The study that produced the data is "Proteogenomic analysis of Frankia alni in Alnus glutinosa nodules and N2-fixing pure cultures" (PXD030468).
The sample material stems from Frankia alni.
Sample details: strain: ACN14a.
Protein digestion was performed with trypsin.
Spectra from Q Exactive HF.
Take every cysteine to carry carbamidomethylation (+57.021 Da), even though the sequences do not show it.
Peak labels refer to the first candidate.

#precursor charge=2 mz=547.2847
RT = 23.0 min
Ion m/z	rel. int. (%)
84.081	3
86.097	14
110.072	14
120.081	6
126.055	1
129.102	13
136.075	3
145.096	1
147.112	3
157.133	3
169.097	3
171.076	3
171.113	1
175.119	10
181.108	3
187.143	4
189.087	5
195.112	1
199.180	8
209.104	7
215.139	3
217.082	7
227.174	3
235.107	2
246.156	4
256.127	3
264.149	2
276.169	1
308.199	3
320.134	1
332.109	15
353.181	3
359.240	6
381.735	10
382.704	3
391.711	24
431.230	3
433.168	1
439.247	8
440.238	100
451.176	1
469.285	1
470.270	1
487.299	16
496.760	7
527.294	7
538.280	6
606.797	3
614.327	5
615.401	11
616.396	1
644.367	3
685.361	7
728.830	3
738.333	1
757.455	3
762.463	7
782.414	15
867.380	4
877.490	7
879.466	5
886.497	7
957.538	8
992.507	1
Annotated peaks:
m/z 175.12: y1
m/z 246.16: y2
m/z 359.24: y3
m/z 487.30: y4
m/z 308.20: y5++
m/z 762.46: y6
m/z 381.74: y6++
m/z 877.49: y7
m/z 439.25: y7++
m/z 992.51: y8
m/z 496.76: y8++
m/z 217.08: b2
m/z 332.11: b3
m/z 469.29: y4-H2O
m/z 470.27: y4-NH3
m/z 189.09: a2
m/z 538.28: prec-H2O++
m/z 84.08: immonium K-NH3
m/z 86.10: immonium L/I
m/z 120.08: immonium F
Proposed sequence: TDDFKQLAR
P(correct): 99%
Modifications: none
Formula: C47H76N14O16
Calculated mass: 1092.5564 Da
Protein: Elongation factor Ts (tsf, Q0RDQ5)
Stretches of unproven order: none